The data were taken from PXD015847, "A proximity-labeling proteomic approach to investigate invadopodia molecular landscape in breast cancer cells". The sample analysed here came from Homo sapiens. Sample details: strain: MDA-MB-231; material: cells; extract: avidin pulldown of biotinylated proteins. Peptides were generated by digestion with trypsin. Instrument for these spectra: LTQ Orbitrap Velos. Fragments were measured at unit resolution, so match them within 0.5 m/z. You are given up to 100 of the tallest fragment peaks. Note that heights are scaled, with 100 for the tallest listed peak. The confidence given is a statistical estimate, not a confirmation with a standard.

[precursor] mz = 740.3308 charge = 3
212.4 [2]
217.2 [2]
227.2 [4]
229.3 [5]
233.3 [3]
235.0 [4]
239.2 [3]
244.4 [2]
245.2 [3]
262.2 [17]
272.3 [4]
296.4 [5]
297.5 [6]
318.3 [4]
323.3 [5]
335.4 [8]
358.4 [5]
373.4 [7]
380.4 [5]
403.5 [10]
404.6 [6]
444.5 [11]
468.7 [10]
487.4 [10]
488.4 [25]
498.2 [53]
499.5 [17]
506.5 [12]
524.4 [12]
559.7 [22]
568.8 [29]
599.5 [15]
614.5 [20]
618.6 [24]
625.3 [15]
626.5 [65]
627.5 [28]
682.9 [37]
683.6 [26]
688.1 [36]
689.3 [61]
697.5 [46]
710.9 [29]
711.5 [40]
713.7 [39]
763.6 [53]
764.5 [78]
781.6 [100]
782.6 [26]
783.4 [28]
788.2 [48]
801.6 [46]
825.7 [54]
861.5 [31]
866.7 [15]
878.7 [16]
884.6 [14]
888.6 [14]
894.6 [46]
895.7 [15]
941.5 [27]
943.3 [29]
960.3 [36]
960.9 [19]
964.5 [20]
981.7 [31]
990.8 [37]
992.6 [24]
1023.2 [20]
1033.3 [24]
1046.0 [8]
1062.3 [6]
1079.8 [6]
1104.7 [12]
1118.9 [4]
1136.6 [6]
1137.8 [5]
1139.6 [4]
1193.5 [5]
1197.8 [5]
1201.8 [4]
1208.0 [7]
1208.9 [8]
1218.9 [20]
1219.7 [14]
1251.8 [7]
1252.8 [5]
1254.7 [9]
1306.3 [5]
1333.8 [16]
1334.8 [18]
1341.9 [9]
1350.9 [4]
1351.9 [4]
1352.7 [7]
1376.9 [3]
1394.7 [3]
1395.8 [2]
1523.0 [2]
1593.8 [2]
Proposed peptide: FIQQTYPSGGEE(+57.02)QAQYC(+57.02)R
Posterior probability: 70%
Other contenders: FIQQTYPSGGE(+57.02)EQAQYC(+57.02)R (15%)
The doubt is over which residue is modified.
Protein match: Programmed cell death 6-interacting protein (PDCD6IP, Q8WUM4); Species: Homo sapiens; Precursor neutral mass: 2217.971 Da
Fragment matches (best match):
335.4,y2
498.2,y3
626.5,y4
697.5,y5
825.7,y6
506.5,y7++
599.5,y9++
1254.7,y10
801.6,y13++
618.6,b5
781.6,b6
878.7,b7
1079.8,b10
1394.7,b12
1523.0,b13
1593.8,b14
861.5,b15++
943.3,b16++
1023.2,b17++
318.3,y2-NH3
763.6,b6-H2O
764.5,b6-NH3
1376.9,b12-H2O
233.3,a2
627.5,y4 isotope
782.6,b6 isotope
1395.8,b12 isotope